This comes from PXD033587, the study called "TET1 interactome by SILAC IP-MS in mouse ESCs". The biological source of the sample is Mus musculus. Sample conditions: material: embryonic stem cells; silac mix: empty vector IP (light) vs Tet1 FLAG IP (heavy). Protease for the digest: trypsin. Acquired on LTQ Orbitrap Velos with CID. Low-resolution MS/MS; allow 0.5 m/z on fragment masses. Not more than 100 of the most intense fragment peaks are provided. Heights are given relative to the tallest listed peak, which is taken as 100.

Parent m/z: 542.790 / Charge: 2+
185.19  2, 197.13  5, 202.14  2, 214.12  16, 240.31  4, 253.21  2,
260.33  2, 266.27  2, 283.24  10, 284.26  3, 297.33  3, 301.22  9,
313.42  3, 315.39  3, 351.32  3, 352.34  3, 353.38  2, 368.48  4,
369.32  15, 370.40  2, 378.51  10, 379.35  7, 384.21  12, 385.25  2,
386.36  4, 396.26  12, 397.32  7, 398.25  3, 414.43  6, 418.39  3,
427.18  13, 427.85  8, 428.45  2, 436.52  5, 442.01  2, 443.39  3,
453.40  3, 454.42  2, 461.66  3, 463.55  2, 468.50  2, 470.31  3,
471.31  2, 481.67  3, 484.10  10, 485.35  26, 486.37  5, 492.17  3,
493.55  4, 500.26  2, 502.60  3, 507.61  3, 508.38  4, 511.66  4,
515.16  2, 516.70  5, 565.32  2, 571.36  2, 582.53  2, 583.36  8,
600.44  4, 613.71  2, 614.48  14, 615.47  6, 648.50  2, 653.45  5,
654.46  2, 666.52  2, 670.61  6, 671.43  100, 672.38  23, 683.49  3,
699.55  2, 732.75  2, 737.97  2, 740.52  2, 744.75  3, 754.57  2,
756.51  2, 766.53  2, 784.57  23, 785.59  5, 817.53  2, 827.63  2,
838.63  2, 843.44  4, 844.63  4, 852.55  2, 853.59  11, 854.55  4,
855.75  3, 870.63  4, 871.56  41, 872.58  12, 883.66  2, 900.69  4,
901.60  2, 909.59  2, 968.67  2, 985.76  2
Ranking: {"VNSLGETAQR(+10)": "99%"}
Modifications: a heavy SILAC label on R10 | Molecular formula: C37[13C]6H75N11[15N]4O17 | Monoisotopic mass: 1083.5548 Da | Matched intensity: 61% | Backbone bonds with an ion: 8 of 9 | Protein: Spectrin alpha chain, non-erythrocytic 1 (Sptan1, P16546) | Residues: 1289-1298 | Taxon: Mus musculus
Fragment assignments:
  185.19 y_1
  313.42 y_2
  384.21 y_3
  485.35 y_4
  614.48 y_5
  671.43 y_6
  784.57 y_7
  871.56 y_8
  214.12 b_2
  301.22 b_3
  414.43 b_4
  600.44 b_6
  653.45 y_6-H2O
  766.53 y_7-H2O
  853.59 y_8-H2O
  197.13 b_2-NH3
  283.24 b_3-H2O
  396.26 b_4-H2O
  453.40 b_5-H2O
  583.36 b_6-NH3
  683.49 b_7-H2O
  386.36 a_4
  385.25 y_3 iso1
  486.37 y_4 iso1
  615.47 y_5 iso1
  672.38 y_6 iso1
  785.59 y_7 iso1
  872.58 y_8 iso1